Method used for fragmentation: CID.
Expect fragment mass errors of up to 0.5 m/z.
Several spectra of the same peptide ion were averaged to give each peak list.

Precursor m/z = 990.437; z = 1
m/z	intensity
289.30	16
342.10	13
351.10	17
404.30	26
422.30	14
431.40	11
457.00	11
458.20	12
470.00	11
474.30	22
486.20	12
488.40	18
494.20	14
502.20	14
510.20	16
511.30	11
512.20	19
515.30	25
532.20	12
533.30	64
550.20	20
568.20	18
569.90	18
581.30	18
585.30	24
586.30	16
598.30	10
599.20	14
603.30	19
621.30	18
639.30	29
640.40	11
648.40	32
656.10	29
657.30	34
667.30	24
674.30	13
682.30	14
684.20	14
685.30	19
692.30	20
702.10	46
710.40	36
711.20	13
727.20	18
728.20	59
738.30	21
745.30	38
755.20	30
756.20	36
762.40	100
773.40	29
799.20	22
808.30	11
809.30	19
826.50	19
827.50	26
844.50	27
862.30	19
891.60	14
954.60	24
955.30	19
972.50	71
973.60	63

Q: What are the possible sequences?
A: VENDEDAAK (prob. 0.99)

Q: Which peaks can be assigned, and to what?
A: {"289.30": "y3", "404.30": "y4", "533.30": "y5", "648.40": "y6", "762.40": "y7", "458.20": "b4", "773.40": "b7", "844.50": "b8", "515.30": "y5-H2O", "674.30": "a6", "745.30": "a7", "972.50": "prec-H2O"}

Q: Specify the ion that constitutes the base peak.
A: The peak at m/z 762.40 belongs to y7, i.e. the last 7 residues (NDEDAAK), charge 1+.